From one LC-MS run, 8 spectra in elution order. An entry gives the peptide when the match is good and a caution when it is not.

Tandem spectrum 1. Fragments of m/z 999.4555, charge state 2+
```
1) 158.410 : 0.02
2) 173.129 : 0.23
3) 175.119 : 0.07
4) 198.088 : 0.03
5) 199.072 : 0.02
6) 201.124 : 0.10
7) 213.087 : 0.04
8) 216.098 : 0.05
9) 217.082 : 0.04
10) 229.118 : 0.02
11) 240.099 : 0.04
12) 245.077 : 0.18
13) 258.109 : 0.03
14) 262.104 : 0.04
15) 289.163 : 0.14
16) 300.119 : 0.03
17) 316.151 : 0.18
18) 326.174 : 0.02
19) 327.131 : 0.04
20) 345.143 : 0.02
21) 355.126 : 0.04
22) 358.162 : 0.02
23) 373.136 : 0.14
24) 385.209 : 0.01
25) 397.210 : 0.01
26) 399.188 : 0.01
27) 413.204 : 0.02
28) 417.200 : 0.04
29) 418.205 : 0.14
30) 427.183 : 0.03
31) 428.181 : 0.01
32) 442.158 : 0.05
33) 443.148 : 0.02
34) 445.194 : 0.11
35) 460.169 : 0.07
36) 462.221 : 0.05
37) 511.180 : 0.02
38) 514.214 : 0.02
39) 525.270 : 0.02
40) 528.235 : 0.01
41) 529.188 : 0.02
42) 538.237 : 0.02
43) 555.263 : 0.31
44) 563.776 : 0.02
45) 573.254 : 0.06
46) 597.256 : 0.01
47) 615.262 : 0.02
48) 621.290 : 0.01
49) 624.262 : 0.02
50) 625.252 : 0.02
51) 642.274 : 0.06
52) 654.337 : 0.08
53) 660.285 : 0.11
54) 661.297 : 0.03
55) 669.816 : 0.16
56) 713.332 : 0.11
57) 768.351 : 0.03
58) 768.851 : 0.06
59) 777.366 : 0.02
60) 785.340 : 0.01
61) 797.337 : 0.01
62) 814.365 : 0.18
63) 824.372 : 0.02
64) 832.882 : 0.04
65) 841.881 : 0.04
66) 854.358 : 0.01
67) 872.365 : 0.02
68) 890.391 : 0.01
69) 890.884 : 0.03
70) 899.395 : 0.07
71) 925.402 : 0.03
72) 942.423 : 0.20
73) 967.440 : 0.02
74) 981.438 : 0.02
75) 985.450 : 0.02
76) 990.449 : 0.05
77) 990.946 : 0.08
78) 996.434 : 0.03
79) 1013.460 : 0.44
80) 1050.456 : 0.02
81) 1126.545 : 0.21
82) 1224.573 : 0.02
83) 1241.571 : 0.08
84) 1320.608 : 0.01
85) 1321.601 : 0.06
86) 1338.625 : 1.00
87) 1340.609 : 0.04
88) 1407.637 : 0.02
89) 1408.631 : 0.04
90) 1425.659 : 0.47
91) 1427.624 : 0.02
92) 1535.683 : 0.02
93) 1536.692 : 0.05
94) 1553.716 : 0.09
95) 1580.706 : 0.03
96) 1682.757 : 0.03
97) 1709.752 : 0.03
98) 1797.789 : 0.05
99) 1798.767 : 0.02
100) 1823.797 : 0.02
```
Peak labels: 175.119 = y1, 289.163 = y2, 418.205 = y3, 555.263 = y4, 654.337 = y5, 814.365 = y6, 942.423 = y7, 1013.460 = y8, 1126.545 = y9, 563.776 = y9++, 1241.571 = y10, 621.290 = y10++, 1338.625 = y11, 669.816 = y11++, 1425.659 = y12, 713.332 = y12++, 1553.716 = y13, 777.366 = y13++, 1682.757 = y14, 841.881 = y14++, 1797.789 = y15, 899.395 = y15++, 201.124 = b2, 316.151 = b3, 445.194 = b4, 573.254 = b5, 660.285 = b6, 872.365 = b8, 985.450 = b9, 1580.706 = b14, 1709.752 = b15, 1823.797 = b16, 538.237 = y4-NH3, 797.337 = y6-NH3, 925.402 = y7-NH3, 996.434 = y8-NH3, 1320.608 = y11-H2O, 1321.601 = y11-NH3, 661.297 = y11-NH3++, 1407.637 = y12-H2O, 1408.631 = y12-NH3, 1536.692 = y13-NH3, 768.351 = y13-H2O++, 768.851 = y13-NH3++, 832.882 = y14-H2O++, 890.391 = y15-H2O++, 890.884 = y15-NH3++, 427.183 = b4-H2O, 642.274 = b6-H2O, 854.358 = b8-H2O, 967.440 = b9-H2O, 173.129 = a2, 417.200 = a4, 990.449 = prec-H2O++, 990.946 = prec-NH3++, 198.088 = int(QS-H2O), 213.087 = int(PD), 216.098 = int(QS), 217.082 = int(DE-CO), 229.118 = int(ID), 240.099 = int(EQ-H2O), 245.077 = int(DE), 258.109 = int(EQ), 300.119 = int(SPD), 326.174 = int(PDI), 327.131 = int(EQS-H2O), 345.143 = int(EQS), 355.126 = int(DEQ-H2O), 358.162 = int(IDE), 373.136 = int(DEQ), 397.210 = int(PDIA), 413.204 = int(SPDI), 428.181 = int(QSPD), 460.169 = int(DEQS), 525.270 = int(PDIAQ)
Suggested sequence: SIDEQSPDIAQC[Carbamidomethyl]VHENR [secure]
Theoretical neutral mass: 1996.8909 Da
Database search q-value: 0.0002
Specificity: one end was not made by the enzyme
Residues the ladder does not order: S1-I2

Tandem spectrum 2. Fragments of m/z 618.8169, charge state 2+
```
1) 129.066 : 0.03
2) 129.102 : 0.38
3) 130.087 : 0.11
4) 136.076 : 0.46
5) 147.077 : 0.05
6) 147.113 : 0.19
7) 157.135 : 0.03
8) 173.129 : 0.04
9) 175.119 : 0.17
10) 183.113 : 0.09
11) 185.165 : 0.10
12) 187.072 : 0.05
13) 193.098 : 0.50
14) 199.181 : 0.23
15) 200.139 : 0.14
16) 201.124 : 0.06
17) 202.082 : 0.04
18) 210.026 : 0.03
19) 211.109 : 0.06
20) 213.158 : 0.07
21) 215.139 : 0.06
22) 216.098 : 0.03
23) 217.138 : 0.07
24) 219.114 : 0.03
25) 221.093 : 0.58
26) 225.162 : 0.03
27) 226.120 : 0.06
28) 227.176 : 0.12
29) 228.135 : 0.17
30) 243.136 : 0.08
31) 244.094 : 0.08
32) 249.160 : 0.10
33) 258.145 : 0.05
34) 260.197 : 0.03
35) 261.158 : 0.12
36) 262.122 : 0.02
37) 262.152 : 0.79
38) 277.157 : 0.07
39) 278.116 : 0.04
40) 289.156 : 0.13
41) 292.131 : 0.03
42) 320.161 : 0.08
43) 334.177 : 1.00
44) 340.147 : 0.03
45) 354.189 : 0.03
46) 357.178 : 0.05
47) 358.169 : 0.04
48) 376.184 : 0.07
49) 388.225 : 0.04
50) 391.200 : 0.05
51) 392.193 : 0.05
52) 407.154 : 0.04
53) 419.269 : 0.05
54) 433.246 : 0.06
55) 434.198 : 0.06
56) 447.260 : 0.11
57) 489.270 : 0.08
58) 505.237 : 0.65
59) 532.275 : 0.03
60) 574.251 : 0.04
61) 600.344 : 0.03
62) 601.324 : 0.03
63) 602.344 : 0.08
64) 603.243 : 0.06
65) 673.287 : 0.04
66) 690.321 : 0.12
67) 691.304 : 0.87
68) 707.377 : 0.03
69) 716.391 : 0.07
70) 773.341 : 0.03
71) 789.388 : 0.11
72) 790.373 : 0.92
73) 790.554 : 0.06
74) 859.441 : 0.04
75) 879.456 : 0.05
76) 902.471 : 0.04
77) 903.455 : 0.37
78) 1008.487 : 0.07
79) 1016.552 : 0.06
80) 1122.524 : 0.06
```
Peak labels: 175.119 = y1, 262.152 = y2, 434.198 = y4, 505.237 = y5, 691.304 = y7, 790.373 = y8, 903.455 = y9, 221.093 = b2, 334.177 = b3, 447.260 = b4, 603.243 = y6-NH3, 673.287 = y7-H2O, 773.341 = y8-NH3, 193.098 = a2, 419.269 = a4, 129.066 = int(AG), 185.165 = int(IV-CO), 187.072 = int(AN[Deamidated]), 199.181 = int(LI-CO), 213.158 = int(IV), 227.176 = int(LI), 244.094 = int(N[Deamidated]AG), 249.160 = int(YL-CO), 277.157 = int(YL), 357.178 = int(VAN[Deamidated]A), 136.076 = imm. Y
Suggested sequence: GYLIVAN[Deamidated]AGDSR [secure]
Theoretical neutral mass: 1235.6146 Da
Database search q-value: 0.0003
Residues the ladder does not order: G1-Y2, A6-N7, G9-D10

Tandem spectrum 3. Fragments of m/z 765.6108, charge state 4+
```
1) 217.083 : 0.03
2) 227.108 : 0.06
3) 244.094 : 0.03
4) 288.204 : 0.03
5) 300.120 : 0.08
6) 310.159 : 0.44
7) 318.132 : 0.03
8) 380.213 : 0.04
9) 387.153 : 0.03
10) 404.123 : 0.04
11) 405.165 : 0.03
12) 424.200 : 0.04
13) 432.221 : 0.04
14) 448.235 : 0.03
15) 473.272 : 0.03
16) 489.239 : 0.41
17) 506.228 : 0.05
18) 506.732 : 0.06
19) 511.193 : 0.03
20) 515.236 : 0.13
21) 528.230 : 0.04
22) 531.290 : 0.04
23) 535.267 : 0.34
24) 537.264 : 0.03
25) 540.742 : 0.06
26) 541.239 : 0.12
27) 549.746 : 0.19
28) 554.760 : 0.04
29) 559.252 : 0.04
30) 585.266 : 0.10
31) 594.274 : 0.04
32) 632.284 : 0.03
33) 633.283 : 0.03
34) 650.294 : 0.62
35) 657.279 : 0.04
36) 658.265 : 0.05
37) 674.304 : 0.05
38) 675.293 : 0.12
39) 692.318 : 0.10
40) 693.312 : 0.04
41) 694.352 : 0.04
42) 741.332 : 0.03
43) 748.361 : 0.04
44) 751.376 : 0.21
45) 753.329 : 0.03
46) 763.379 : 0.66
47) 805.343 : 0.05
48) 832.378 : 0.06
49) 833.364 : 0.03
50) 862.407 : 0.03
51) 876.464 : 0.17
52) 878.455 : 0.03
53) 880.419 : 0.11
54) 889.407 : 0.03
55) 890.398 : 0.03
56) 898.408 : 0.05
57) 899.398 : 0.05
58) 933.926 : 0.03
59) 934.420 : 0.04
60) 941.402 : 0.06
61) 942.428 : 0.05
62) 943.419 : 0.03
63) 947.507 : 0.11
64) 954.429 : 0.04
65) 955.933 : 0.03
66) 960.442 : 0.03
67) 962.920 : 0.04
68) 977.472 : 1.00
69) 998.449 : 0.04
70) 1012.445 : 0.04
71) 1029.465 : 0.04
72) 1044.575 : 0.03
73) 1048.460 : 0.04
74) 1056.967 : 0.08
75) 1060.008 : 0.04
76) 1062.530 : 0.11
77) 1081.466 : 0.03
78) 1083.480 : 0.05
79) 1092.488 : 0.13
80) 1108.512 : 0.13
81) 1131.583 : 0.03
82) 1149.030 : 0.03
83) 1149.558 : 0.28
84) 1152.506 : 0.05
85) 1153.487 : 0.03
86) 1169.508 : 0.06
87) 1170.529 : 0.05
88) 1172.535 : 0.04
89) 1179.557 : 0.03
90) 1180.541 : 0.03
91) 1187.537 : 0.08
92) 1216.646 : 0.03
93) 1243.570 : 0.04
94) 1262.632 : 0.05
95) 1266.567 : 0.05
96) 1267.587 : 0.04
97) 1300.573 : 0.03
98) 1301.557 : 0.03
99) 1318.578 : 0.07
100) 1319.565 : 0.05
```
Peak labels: 288.204 = y2, 448.235 = y3, 535.267 = y4, 650.294 = y5, 763.379 = y6, 876.464 = y7, 947.507 = y8, 1062.530 = y9, 1149.558 = y10, 1262.632 = y11, 1060.008 = y18++, 318.132 = b3, 405.165 = b4, 941.402 = b9, 1153.487 = b11, 899.398 = b16++, 955.933 = b17++, 1056.967 = b19++, 1092.488 = b20++, 1149.030 = b21++, 632.284 = y5-H2O, 300.120 = b3-H2O, 387.153 = b4-H2O, 890.398 = b16-H2O++, 1048.460 = b19-NH3++, 1083.480 = b20-H2O++, 404.123 = int(C[Carbamidomethyl]DQ)
Suggested sequence: TSESVNEGHPDKIC[Carbamidomethyl]DQISDAILDSC[Carbamidomethyl]LR [secure]
Theoretical neutral mass: 3058.3972 Da
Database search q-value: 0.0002
Specificity: one end was not made by the enzyme
Residues the ladder does not order: T1-E3, V5-H9, P10-D11, K12-Q16, L26-R27

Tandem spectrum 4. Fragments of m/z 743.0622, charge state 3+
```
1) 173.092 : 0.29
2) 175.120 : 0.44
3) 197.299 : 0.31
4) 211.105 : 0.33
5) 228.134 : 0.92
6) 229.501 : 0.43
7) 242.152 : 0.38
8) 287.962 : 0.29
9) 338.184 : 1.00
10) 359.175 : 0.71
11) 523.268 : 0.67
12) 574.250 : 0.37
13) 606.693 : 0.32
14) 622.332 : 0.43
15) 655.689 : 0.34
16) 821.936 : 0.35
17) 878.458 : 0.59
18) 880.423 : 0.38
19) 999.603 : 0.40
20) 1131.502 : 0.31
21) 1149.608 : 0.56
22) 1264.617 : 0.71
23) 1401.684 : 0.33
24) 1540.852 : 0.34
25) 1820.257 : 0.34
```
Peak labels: 175.120 = y1, 338.184 = y2, 880.423 = y6, 1149.608 = y9, 1264.617 = y10, 1401.684 = y11, 821.936 = y14++, 878.458 = y15++, 228.134 = b2, 359.175 = b3, 211.105 = b2-NH3, 242.152 = int(IQ)
Suggested sequence: INMILAGLHN[Deamidated]GVIQLWDYR [secure]
Theoretical neutral mass: 2226.1619 Da
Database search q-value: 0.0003
Residues the ladder does not order: I1-N2, A6-L8, G11-I13, Q14-D17

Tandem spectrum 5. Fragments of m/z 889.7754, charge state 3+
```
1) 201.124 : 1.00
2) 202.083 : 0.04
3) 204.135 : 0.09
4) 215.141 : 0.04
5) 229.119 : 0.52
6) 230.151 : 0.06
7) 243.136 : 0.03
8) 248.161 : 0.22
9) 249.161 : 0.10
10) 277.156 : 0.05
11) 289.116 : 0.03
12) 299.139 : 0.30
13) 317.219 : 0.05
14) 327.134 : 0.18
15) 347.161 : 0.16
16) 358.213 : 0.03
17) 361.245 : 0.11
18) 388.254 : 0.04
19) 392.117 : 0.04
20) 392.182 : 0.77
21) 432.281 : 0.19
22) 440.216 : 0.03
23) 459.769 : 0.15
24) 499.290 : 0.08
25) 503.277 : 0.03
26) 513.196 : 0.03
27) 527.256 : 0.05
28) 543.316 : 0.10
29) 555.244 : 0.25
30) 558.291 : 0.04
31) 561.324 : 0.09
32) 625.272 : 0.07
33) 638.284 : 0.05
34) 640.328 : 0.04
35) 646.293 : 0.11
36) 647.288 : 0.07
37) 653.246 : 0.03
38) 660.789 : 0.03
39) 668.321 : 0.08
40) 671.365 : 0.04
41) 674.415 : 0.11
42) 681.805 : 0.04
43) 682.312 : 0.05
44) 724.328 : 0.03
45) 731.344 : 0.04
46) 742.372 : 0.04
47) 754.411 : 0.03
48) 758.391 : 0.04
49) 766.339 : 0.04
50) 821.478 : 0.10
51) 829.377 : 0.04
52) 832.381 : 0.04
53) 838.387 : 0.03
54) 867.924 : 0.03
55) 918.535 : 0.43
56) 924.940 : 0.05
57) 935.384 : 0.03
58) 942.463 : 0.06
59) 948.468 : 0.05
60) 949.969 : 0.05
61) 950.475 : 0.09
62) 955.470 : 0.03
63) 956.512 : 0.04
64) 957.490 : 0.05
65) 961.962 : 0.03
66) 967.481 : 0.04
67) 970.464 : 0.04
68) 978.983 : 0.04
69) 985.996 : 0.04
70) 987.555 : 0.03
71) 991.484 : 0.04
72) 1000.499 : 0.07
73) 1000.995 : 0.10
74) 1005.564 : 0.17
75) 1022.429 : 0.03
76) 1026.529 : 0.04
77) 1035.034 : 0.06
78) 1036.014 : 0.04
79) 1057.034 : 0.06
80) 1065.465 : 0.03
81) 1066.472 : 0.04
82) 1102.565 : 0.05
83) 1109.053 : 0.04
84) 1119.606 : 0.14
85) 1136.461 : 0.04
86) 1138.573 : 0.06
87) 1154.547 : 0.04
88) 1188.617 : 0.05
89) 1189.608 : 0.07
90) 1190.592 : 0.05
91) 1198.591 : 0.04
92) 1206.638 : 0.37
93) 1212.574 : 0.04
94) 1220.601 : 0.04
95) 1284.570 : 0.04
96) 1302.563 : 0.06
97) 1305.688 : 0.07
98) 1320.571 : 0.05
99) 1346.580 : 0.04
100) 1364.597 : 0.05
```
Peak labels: 248.161 = y2, 361.245 = y3, 432.281 = y4, 561.324 = y5, 674.415 = y6, 821.478 = y7, 918.535 = y8, 459.769 = y8++, 1005.564 = y9, 503.277 = y9++, 1119.606 = y10, 1206.638 = y11, 1305.688 = y12, 949.969 = y18++, 1000.499 = y19++, 1057.034 = y20++, 1138.573 = y21++, 229.119 = b2, 392.182 = b3, 555.244 = b4, 668.321 = b5, 230.151 = y2-H2O, 543.316 = y5-H2O, 987.555 = y9-H2O, 1102.565 = y10-NH3, 1188.617 = y11-H2O, 1189.608 = y11-NH3, 991.484 = y19-H2O++, 201.124 = a2, 202.083 = int(SN), 215.141 = int(IT), 243.136 = int(LE), 249.161 = int(IY-CO), 277.156 = int(IY), 289.116 = int(SNS), 299.139 = int(YY-CO), 327.134 = int(YY), 358.213 = int(PFL), 440.216 = int(IYY), 558.291 = int(PFLEA), 950.475 = y18++ M+1, 1000.995 = y19++ M+1
Suggested sequence: DIYYITGESINAVSNSPFLEALTK and a sodium ion in place of a proton (+21.982 Da), position not fixed by the fragments [probable]

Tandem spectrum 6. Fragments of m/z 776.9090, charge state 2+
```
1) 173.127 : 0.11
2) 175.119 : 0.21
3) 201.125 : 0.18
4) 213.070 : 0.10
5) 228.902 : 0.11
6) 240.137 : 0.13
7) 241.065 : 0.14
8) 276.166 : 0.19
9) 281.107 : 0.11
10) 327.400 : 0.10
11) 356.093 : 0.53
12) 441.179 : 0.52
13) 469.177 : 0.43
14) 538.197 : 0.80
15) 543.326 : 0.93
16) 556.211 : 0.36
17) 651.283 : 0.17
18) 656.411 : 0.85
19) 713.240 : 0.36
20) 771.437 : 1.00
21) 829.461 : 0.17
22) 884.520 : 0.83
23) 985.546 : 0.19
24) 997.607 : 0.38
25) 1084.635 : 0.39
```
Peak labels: 175.119 = y1, 276.166 = y2, 543.326 = y5, 656.411 = y6, 771.437 = y7, 884.520 = y8, 997.607 = y9, 1084.635 = y10, 241.065 = b2, 356.093 = b3, 469.177 = b4, 556.211 = b5, 538.197 = b5-H2O, 651.283 = b6-H2O, 213.070 = a2, 441.179 = a4, 173.127 = int(LS-CO), 201.125 = int(LS)
Suggested sequence: C[Pyro-carbamidomethyl]PDLSLIDLPGITR [favoured]

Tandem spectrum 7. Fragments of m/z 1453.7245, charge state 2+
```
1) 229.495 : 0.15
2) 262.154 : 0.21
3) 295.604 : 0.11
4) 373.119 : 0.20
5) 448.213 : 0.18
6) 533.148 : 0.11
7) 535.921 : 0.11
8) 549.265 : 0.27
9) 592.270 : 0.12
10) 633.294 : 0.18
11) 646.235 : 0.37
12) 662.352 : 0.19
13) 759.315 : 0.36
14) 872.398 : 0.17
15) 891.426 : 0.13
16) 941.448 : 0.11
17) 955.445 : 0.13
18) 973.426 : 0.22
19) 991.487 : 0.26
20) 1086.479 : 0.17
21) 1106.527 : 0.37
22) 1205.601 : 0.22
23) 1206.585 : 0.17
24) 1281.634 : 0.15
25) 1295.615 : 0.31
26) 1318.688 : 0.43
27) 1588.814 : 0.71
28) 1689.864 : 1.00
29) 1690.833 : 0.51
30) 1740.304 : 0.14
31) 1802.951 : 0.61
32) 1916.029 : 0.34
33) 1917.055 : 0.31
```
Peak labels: 262.154 = y2, 448.213 = y4, 549.265 = y5, 662.352 = y6, 991.487 = y9, 1106.527 = y10, 1205.601 = y11, 1318.688 = y12, 1588.814 = y15, 1689.864 = y16, 1802.951 = y17, 1916.029 = y18, 1086.479 = b9-H2O, 373.119 = int(PC[Carbamidomethyl]D), 533.148 = int(PC[Carbamidomethyl]DC[Carbamidomethyl]), 646.235 = int(PC[Carbamidomethyl]DC[Carbamidomethyl]L), 759.315 = int(PC[Carbamidomethyl]DC[Carbamidomethyl]LL)
Suggested sequence: MTLPC[Carbamidomethyl]DC[Carbamidomethyl]LLLTGNVLVDESLLTGESR [probable]
Theoretical neutral mass: 2905.4235 Da
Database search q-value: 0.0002
Residues the ladder does not order: M1-L8, G12-V14, E18-L20, G23-E24, S25-R26

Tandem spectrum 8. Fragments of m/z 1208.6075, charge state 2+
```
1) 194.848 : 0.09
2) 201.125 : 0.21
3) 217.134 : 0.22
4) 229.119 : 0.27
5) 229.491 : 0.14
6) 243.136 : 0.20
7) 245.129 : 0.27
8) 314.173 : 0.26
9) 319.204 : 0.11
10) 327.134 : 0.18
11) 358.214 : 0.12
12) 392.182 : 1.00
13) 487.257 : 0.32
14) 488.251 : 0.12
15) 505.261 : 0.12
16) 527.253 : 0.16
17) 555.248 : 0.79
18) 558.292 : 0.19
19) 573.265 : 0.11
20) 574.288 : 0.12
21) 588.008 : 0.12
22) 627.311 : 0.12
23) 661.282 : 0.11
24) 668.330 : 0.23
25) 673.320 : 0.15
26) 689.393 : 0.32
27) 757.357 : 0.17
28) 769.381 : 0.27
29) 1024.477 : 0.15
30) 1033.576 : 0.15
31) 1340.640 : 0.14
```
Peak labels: 689.393 = y6, 229.119 = b2, 392.182 = b3, 555.248 = b4, 668.330 = b5, 769.381 = b6, 1340.640 = b12, 314.173 = y3-H2O, 1024.477 = b9-H2O, 201.125 = a2, 527.253 = a4, 217.134 = int(PF-CO), 243.136 = int(LE), 245.129 = int(PF), 327.134 = int(YY), 358.214 = int(PFL), 487.257 = int(PFLE), 558.292 = int(PFLEA)
Suggested sequence: DIYYITGESINAVSNSPFLEAL [probable]
Theoretical neutral mass: 2415.1846 Da
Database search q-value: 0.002
Specificity: one end was not made by the enzyme
Residues the ladder does not order: D1-I2, G7-A12, V13-S16, P17-L22

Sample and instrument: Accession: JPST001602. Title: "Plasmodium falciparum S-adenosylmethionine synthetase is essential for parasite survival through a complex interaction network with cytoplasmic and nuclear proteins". Recorded for this sample: organism: Plasmodium falciparum; strain: NF54; extract: streptavidin pull-down of biotinylated proteins; method: nanoLC-MS/MS Orbitrap Exploris 480 DDA positive mode. The digest was prepared with trypsin. Precursor fragmentation: HCD.